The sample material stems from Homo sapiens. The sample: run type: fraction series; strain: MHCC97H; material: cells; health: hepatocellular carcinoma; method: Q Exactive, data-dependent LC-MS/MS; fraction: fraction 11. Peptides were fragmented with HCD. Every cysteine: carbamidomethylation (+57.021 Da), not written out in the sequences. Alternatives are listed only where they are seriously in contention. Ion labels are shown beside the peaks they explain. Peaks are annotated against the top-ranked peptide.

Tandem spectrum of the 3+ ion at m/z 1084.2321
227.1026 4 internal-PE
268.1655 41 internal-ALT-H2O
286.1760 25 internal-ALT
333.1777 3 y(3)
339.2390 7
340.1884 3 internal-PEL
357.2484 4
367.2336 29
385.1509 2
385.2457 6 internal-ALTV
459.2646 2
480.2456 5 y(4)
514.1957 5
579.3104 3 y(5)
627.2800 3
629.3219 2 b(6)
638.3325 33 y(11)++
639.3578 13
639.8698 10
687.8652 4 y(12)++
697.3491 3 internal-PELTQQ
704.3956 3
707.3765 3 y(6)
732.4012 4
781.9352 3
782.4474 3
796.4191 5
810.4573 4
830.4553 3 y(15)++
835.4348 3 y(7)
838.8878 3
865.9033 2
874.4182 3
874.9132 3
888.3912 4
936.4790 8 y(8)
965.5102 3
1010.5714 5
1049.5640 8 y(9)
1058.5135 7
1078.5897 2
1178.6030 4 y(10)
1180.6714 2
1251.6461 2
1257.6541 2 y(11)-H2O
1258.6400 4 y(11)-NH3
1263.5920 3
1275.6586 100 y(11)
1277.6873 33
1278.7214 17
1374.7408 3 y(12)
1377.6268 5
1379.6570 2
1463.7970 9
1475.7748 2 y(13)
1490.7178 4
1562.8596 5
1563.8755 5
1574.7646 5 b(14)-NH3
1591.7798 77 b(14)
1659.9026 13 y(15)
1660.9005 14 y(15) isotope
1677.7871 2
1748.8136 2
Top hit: (ac)-GFAPLTSRGSQQYRALTVPELTQQVFDAK
Confidence: fairly high
Mods: acetylation on the N-terminus
Formula: C145H228N40O45
Monoisotopic mass: 3249.6782 Da
Backbone bonds with an ion: 13 of 28
From protein: Tubulin beta chain (TUBB, P07437)
Protein's organism: Homo sapiens
Order not shown by the fragments: G1-T6, S7-R14, A15-L16, D27-K29